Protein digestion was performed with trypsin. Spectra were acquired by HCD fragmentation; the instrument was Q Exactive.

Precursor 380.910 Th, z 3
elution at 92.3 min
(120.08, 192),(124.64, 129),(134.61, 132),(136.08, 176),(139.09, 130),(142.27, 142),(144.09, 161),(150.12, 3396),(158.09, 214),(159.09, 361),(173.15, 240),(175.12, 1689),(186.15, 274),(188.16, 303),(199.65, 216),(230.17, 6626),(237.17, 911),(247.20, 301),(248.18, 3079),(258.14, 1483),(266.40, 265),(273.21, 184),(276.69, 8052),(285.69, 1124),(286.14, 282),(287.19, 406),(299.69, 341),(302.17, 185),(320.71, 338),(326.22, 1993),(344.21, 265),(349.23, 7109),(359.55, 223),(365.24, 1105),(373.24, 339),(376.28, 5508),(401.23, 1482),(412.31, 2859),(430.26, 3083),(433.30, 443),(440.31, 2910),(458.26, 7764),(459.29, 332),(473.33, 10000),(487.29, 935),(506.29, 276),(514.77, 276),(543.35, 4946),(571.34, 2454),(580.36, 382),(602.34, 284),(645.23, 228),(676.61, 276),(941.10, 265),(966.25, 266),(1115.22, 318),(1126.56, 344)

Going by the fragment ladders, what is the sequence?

Precursor at m/z 380.910 and 3+, hence neutral mass 1139.708 Da.

From the N-terminus, the b series, with one proton (1.007) as its origin:
b1 287.19: +286.18 = G with the terminal +229.16
b2 344.21: +57.02 = G
b3 401.23: +57.02 = G
b4 458.26: +57.03 = G
b5 571.34: +113.08 = L/I
Spacing between the final b ion and MH+ minus water: 551.36 = a gap (residues unknown)

Combined: [+229.1629]-GGGGL[551.36]. These steps give only the mass of each gap. L = Leu or Ile.

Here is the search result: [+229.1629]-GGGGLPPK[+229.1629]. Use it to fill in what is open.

551.36 Da is PPK[+229.1629], whose residues add up to 551.363.
The whole peptide comes to 1139.707 Da, against 1139.708 measured.

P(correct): 0.99
Fragment matches: 230.17 is whole tag, 237.17 is y2^2, 285.69 is y3^2, 287.19 is b1, 344.21 is b2, 373.24 is a3, 376.28 is y1, 401.23 is b3, 430.26 is a4, 458.26 is b4, 473.33 is y2, 543.35 is a5, 571.34 is b5